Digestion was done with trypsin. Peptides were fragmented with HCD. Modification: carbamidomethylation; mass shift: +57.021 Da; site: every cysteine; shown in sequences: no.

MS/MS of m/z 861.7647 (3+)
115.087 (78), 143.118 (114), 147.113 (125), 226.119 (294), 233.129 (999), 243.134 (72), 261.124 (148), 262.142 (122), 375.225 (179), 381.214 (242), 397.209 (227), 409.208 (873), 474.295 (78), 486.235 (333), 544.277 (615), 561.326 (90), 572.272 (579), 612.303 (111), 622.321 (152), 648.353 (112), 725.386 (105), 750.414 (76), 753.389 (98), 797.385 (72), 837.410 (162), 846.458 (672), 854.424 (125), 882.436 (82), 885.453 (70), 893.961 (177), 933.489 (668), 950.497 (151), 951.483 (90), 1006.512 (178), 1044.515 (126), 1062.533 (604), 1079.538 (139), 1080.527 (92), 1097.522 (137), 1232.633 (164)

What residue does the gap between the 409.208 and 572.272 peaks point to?
The observed gap, 163.064, agrees with the residue mass of tyrosine (Y), 163.063.

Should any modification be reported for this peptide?
Yes, this peptide carries cyclisation to pyroglutamate on the N-terminus.

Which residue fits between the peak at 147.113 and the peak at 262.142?
Subtraction gives 115.029, which matches the residue mass of aspartate (D) (115.027).

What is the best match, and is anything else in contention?
[Gln->pyro-Glu]-QSLPYPQPGLESAGIESPTSSVLDK
Confidence: confident

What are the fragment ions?
PY-CO internal 233.129, b(4) 409.208, y(8) 846.458, y(9) 933.489, a(5) 544.277, y(10) 1062.533, b(5) 572.272, PYPQ internal 486.235, PQ internal 226.119, a(4) 381.214, PGLE internal 397.209, y(3) 375.225, y(20)++ 1006.512, y(18)++ 893.961, y(12) 1232.633, PQPGLE internal 622.321, PY internal 261.124, y(21)-NH3++ 1079.538, y(10)-H2O 1044.515, y(1) 147.113, y(2) 262.142, y(6) 648.353, y(5) 561.326, y(4) 474.295, b(7) 797.385, LE internal 243.134, y(18)-NH3++ 885.453